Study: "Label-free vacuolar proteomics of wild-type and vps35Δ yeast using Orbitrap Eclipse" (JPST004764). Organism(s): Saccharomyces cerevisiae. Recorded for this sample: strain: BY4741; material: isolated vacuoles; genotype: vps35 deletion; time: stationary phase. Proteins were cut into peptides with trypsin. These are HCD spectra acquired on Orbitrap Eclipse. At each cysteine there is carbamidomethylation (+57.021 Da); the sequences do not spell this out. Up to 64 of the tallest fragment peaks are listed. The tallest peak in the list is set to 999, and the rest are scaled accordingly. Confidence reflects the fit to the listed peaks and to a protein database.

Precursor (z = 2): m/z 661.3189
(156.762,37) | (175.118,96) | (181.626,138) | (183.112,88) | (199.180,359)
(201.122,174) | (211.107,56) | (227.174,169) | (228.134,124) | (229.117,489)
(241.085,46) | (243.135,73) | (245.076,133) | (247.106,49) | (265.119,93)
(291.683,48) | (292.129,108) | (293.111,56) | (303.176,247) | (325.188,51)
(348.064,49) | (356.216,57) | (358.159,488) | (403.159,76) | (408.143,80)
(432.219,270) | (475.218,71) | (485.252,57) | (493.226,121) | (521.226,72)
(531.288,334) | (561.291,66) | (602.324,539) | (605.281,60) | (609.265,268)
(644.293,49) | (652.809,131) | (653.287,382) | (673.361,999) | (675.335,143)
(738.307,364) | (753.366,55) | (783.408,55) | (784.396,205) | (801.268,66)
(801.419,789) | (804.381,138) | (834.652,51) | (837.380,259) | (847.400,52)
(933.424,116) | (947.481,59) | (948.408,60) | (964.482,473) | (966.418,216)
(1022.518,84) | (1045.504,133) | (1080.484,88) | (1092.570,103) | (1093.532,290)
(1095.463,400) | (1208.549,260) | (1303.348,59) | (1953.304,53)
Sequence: LDEYQAAVEQR (99%)
Calculated mass: 1320.6310 Da
Share of listed intensity explained: 57%
Bonds covered: 10 of 10
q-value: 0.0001
Source protein: DNA polymerase epsilon subunit D (DPB4, Q04603)
Species: Saccharomyces cerevisiae
Fragment matches: 175.118 (y1); 201.122 (a2); 211.107 (b2-H2O); 229.117 (b2); 245.076 (int DE); 265.119 (int EY-CO); 292.129 (int YQ); 293.111 (int EY); 303.176 (y2); 358.159 (b3); 432.219 (y3); 493.226 (a4); 521.226 (b4); 531.288 (y4); 602.324 (y5); 652.809 (prec-NH3^2+); 673.361 (y6); 783.408 (y7-H2O); 784.396 (y7-NH3); 801.419 (y7); 964.482 (y8); 1093.532 (y9); 1208.549 (y10)